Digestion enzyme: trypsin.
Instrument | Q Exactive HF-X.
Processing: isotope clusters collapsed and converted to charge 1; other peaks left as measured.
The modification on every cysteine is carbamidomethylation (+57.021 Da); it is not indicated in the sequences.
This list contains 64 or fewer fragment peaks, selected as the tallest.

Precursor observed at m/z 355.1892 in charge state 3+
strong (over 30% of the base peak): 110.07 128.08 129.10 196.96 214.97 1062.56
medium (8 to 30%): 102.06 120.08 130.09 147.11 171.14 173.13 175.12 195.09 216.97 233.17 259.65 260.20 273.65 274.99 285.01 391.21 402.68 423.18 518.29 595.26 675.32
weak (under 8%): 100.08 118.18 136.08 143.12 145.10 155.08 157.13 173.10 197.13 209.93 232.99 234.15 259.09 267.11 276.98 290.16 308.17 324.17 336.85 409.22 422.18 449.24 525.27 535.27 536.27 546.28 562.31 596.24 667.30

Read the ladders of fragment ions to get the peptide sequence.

Precursor m/z 355.1892 at 3+ works out to 1062.546 Da neutral mass.

With water plus a proton (19.018) as the starting point, the y ladder from the C-terminus reads:
y1 147.11: +128.09 = K
y2 260.20: +113.09 = L/I
y4 518.29: +258.09 = maybe E + E
From the last y ion to the intact peptide (MH+): 545.26 = an open gap

We read the b series from the N-terminus, starting from a proton (1.007):
b2 195.09: +194.08 = a gap that may be G + H (this step gives no order)
b3 308.17: +113.08 = L/I
b4 409.22: +101.05 = T
b5 546.28: +137.06 = H
b6 675.32: +129.04 = E
Gap from the last b ion to MH+ - H2O: 370.22 = an open gap

From b 675.32, y 260.20 and the neutral mass: 129.04 = E

Sequence with mass gaps: [194.08 Da]LTHEELK. L is written for L/I.

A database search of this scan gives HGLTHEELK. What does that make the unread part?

The gap of 194.08 is HG, calculated 194.080.
The whole peptide comes to 1062.546 Da, against 1062.546 measured.

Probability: 99%
Ion assignments:
147.11	y1
260.20	y2
518.29	y4
259.65	y4²⁺
195.09	b2
308.17	b3
409.22	b4
546.28	b5
273.65	b5²⁺
675.32	b6
402.68	b7²⁺
129.10	y1-H2O
130.09	y1-NH3
290.16	b3-H2O
391.21	b4-H2O
102.06	immonium E
110.07	immonium H